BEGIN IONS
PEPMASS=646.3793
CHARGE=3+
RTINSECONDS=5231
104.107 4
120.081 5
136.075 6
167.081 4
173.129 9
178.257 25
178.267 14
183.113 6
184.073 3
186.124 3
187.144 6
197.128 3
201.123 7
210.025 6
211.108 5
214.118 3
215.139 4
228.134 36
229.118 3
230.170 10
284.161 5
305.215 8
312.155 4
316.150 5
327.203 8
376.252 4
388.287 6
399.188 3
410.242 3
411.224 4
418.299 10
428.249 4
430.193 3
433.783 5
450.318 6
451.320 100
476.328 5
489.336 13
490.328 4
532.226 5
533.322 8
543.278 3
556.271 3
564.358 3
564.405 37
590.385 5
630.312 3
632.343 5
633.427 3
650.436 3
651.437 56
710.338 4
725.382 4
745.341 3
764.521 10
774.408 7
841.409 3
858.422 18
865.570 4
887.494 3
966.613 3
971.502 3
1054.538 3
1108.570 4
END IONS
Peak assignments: 451.320 -> y1+; 564.405 -> y2+; 651.437 -> y3+; 764.521 -> y4+; 865.570 -> y5+; 966.613 -> y6+; 228.134 -> b2+; 327.203 -> b3+; 428.249 -> b4+; 543.278 -> b5+; 630.312 -> b6+; 858.422 -> b8+; 971.502 -> b9+; 633.427 -> y3-H2O+; 211.108 -> b2-NH3+; 410.242 -> b4-H2O+; 411.224 -> b4-NH3+; 725.382 -> b7-H2O+; 1054.538 -> b10-H2O+; 173.129 -> VT-CO internal; 183.113 -> VT-H2O internal; 186.124 -> NV-CO internal; 187.144 -> LT-CO internal; 197.128 -> LT-H2O internal; 201.123 -> VT internal; 214.118 -> NV internal; 215.139 -> LT internal; 229.118 -> LD internal; 316.150 -> VTD internal; 430.193 -> NVTD internal; 305.215 -> intact tag
Top hit: INVTDSLDLTTLSIK(+304.21) (prob. 99%)
Molecular formula: C79[13C]7H150N18[15N]2O29 | Monoisotopic mass: 1936.1053 Da | Precursor error: +5.5 ppm | Cleavages seen: 12 of 14 | Observed mass: 1936.116 Da | Order not shown by the fragments: I1-N2, L7-D8

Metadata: Taxon: Mus musculus. Recorded for this sample: material: heart. Digestion of the proteins employed trypsin. The instrument in this experiment was Orbitrap Fusion Lumos; ions were fragmented by HCD.